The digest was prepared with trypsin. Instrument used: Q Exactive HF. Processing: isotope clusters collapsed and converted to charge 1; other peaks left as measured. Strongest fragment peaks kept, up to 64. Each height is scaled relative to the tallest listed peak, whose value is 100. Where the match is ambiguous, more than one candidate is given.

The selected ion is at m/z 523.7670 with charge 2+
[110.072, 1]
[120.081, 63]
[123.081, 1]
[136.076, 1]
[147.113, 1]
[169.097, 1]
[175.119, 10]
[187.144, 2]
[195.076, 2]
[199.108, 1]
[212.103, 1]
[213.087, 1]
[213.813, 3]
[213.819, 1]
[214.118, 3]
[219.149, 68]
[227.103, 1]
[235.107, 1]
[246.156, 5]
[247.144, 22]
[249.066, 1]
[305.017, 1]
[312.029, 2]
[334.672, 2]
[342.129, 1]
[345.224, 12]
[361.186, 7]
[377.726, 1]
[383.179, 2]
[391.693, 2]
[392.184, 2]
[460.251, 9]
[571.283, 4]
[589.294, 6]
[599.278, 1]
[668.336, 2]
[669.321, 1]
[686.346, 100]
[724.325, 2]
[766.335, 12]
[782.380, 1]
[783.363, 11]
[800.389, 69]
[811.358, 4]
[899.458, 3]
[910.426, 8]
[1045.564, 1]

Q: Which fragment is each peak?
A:
y1 +R: 175.119
y2 +A: 246.156
y3 +V: 345.224
y4 +D: 460.251
y5 +E: 589.294
y6 +P: 686.346
y7 +N: 800.389
y8 +V: 899.458
b2 +FV: 247.144
b3 +N: 361.186
y5-H2O: 571.283
y6-H2O: 668.336
y6-NH3: 669.321
y6-H2O++: 334.672
y7-H2O: 782.380
y7-H2O++: 391.693
y7-NH3++: 392.184
b7-H2O: 783.363
a2: 219.149
int(PE-CO): 199.108
int(NP): 212.103
int(VN): 214.118
int(PE): 227.103
int(PED): 342.129
imm. F: 120.081

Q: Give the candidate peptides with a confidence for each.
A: FVNPEDVAR
Estimated confidence: 99%

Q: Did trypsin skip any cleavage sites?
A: The peptide contains none.

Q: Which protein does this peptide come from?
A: Heat shock 70 kDa protein 14 (HSPA14, Q0VDF9), residues 110 to 118.

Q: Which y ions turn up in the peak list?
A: y1, y2, y3, y4, y5, y6, y7 and y8.